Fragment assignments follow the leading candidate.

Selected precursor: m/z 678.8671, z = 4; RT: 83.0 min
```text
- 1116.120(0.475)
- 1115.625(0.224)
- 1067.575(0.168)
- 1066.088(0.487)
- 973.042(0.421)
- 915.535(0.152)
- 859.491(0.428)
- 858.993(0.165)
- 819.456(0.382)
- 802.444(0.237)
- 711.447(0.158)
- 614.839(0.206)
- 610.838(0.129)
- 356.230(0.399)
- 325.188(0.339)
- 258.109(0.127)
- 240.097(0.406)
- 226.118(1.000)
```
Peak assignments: 226.118: QP internal, 1066.088: y17^2+, 1116.120: y18^2+ isotope, 973.042: y16^2+, 240.097: b2-18, 356.230: y6^2+, 325.188: PQV internal, 802.444: y13^2+, 1115.625: y18^2+, 858.993: y14^2+, 711.447: y6, 915.535: y15^2+, 258.109: b2
Plausible peptides:
#1 EQPQVWDILEEVIREHPVLLNR (high, 90%)
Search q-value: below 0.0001 | Source protein: DNA-directed RNA polymerase subunit beta' (rpoC, Q9AAU1) | Species: Caulobacter vibrioides | Measured neutral mass: 2711.439 Da

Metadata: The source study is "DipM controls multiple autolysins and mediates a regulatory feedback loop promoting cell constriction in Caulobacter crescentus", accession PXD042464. The origin of the sample is Caulobacter vibrioides. Sample conditions: strain: NA1000 derivative; material: cells; extract: anti-FLAG co-immunoprecipitation after formaldehyde crosslinking. Proteins were proteolysed with trypsin. Tandem mass spectra were obtained on Q Exactive Plus by means of HCD fragmentation.